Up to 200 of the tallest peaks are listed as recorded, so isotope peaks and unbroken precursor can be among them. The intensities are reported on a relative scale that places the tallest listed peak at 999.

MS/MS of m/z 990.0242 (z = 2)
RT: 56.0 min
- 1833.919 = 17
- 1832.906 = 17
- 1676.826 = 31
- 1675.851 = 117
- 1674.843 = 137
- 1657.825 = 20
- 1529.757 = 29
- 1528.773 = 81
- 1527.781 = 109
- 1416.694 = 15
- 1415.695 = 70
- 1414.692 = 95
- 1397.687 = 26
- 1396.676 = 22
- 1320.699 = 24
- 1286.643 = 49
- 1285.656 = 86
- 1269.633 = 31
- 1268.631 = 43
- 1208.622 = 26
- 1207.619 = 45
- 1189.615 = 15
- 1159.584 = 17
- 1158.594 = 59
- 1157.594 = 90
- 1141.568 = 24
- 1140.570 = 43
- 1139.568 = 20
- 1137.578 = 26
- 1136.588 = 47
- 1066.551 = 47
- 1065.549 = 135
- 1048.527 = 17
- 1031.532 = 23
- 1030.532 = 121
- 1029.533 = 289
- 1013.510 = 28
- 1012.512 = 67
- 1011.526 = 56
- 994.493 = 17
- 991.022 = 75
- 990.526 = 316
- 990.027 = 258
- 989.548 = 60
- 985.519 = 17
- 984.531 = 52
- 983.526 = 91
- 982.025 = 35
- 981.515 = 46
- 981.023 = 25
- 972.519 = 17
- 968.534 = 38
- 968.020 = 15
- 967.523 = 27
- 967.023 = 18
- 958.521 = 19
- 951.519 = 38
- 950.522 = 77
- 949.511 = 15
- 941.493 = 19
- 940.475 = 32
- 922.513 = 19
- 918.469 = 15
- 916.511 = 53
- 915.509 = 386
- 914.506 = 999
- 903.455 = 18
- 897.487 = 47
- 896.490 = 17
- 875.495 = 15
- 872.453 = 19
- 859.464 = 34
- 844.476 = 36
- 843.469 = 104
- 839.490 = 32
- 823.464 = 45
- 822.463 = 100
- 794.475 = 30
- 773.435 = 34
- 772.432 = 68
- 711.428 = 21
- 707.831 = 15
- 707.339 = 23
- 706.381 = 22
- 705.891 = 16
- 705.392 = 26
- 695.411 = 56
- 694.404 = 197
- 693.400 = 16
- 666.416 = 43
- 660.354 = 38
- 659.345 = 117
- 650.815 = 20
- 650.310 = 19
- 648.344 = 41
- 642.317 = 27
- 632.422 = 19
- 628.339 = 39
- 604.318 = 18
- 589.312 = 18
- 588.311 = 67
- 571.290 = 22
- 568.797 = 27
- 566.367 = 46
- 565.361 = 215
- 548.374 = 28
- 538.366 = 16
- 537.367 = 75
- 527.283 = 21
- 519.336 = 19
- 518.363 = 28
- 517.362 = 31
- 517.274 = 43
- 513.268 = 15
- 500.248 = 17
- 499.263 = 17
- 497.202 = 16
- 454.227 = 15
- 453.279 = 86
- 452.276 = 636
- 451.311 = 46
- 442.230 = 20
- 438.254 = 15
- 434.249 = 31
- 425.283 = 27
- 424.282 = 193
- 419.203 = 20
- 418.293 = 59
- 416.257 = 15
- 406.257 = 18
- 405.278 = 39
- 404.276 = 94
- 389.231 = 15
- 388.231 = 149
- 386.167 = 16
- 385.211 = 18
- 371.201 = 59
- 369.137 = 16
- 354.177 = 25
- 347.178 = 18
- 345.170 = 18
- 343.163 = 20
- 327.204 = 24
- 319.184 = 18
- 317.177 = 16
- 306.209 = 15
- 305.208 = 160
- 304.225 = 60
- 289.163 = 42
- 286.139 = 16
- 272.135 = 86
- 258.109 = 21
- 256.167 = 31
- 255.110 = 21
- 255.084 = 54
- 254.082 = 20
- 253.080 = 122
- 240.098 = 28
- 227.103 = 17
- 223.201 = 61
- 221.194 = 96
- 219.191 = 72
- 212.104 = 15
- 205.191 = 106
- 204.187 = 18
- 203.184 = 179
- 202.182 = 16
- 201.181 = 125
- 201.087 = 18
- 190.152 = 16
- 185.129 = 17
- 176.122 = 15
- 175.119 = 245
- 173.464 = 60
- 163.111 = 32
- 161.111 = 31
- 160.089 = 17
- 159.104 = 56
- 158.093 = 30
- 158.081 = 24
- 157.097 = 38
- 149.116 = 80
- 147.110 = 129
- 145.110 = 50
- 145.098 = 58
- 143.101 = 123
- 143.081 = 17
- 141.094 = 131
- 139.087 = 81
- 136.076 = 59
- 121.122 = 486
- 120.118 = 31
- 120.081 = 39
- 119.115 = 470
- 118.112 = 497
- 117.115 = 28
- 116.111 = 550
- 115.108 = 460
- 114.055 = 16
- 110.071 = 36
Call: [+304.2054]-FLEQQN[+0.9840]AALAAEVNR (secure, 99%)
Mods: an iTRAQ 8-plex tag on the N-terminus and deamidation on N6 | Elemental formula: C79[13C]7H139N24[15N]O28 | Monoisotopic mass: 1978.0427 Da | Precursor mass error: -4.5 ppm | Share of listed intensity explained: 70% | Precursor neutral mass: 1978.034 Da
Matched peaks: 175.119 (y1) | 289.163 (y2) | 388.231 (y3) | 517.274 (y4) | 588.311 (y5) | 659.345 (y6) | 772.432 (y7) | 843.469 (y8) | 914.506 (y9) | 1029.533 (y10) | 1157.594 (y11) | 1285.656 (y12) | 1414.692 (y13) | 1527.781 (y14) | 452.276 (b1) | 565.361 (b2) | 694.404 (b3) | 822.463 (b4) | 950.522 (b5) | 1065.549 (b6) | 1136.588 (b7) | 1207.619 (b8) | 1320.699 (b9) | 158.093 (y1-NH3) | 272.135 (y2-NH3) | 371.201 (y3-NH3) | 499.263 (y4-H2O) | 500.248 (y4-NH3) | 571.290 (y5-NH3) | 642.317 (y6-NH3) | 896.490 (y9-H2O) | 897.487 (y9-NH3) | 1011.526 (y10-H2O) | 1012.512 (y10-NH3) | 1139.568 (y11-H2O) | 1140.570 (y11-NH3) | 1268.631 (y12-NH3) | 1396.676 (y13-H2O) | 1048.527 (b6-NH3) | 1189.615 (b8-H2O) | 424.282 (a1) | 537.367 (a2) | 666.416 (a3) | 794.475 (a4) | 981.023 (parent-H2O++) | 981.515 (parent-NH3++) | 990.027 (parent++) | 143.081 (int. AA) | 185.129 (int. AL) | 201.087 (int. AE) | 240.098 (int. EQ-H2O) | 256.167 (int. AAL) | 258.109 (int. EQ) | 327.204 (int. AALA) | 343.163 (int. EVN) | 385.211 (int. LAAE) | 386.167 (int. EQQ) | 115.108 (reporter) | 116.111 (reporter) | 117.115 (reporter) | 118.112 (reporter) | 119.115 (reporter) | 120.118 (reporter) | 121.122 (reporter) | 176.122 (y1 isotope) | 389.231 (y3 isotope) | 425.283 (a1 isotope) | 453.279 (b1 isotope) | 538.366 (a2 isotope) | 566.367 (b2 isotope) | 589.312 (y5 isotope) | 660.354 (y6 isotope) | 695.411 (b3 isotope) | 773.435 (y7 isotope) | 823.464 (b4 isotope) | 844.476 (y8 isotope) | 915.509 (y9 isotope) | 916.511 (y9 2nd isotope) | 951.519 (b5 isotope) | 990.526 (parent++ isotope) | 991.022 (parent++ 2nd isotope) | 1013.510 (y10-NH3 isotope) | 1030.532 (y10 isotope) | 1031.532 (y10 2nd isotope) | 1066.551 (b6 isotope) | 1141.568 (y11-NH3 isotope) | 1158.594 (y11 isotope) | 1208.622 (b8 isotope) | 1269.633 (y12-NH3 isotope) | 1397.687 (y13-H2O isotope) | 1415.695 (y13 isotope) | 1416.694 (y13 2nd isotope) | 1528.773 (y14 isotope)

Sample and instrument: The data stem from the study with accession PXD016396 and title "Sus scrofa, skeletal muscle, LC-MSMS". The biological source of the sample is Sus scrofa domesticus. Weaned piglets were fed a control diet (1.31% lysine), a lysine-deficient diet (0.83%), or a lysine-deficient diet followed by rescue with the control level, to test whether satellite cells and the mTORC1 pathway mediate lysine-driven muscle growth. Longissimus dorsi muscle from day 28 was analysed by 8-plex iTRAQ proteomics, with the three diet groups multiplexed in each run. Sample details: run type: fraction series; strain: Duroc x Landrace x Large White crossbred; material: longissimus dorsi skeletal muscle; multiplexed diets: control (1.31% lysine), lysine deficiency (0.83% lysine), lysine rescue, pooled reference; fraction: 12. Proteolytic enzyme: trypsin. Fragmentation by HCD; spectra measured on Orbitrap Fusion.